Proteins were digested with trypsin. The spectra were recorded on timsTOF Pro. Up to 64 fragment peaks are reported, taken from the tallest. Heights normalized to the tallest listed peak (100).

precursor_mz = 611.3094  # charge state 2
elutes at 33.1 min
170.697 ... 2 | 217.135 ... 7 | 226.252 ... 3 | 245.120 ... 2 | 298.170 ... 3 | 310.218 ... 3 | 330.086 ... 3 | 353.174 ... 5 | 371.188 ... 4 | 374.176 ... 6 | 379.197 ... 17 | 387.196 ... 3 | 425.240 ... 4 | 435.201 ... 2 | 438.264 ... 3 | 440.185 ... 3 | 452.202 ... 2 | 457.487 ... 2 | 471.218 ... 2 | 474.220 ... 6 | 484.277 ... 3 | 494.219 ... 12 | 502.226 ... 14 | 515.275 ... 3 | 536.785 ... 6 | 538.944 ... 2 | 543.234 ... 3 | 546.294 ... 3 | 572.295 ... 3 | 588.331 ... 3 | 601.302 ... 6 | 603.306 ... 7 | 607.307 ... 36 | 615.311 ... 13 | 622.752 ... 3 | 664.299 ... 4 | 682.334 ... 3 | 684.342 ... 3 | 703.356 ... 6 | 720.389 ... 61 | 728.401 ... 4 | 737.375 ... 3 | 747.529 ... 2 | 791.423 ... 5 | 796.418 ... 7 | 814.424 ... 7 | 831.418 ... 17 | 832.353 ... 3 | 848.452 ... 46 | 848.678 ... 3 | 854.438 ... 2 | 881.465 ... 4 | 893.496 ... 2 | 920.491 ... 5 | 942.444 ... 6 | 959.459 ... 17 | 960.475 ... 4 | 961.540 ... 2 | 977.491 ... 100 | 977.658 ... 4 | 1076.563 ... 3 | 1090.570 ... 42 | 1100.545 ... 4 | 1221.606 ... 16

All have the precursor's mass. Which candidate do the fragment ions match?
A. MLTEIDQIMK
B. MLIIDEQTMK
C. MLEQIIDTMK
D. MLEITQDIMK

C, which is MLEQIIDTMK.

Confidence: 99%
Fragment matches:
mz,ion
379.197,y3+
494.219,y4+
607.307,y5+
720.389,y6+
848.452,y7+
977.491,y8+
1090.570,y9+
374.176,b3+
502.226,b4+
615.311,b5+
728.401,b6+
703.356,y6-NH3+
831.418,y7-NH3+
959.459,y8-H2O+
960.475,y8-NH3+
536.785,y9-H2O++
217.135,a2+
1221.606,precursor+
371.188,LEQ internal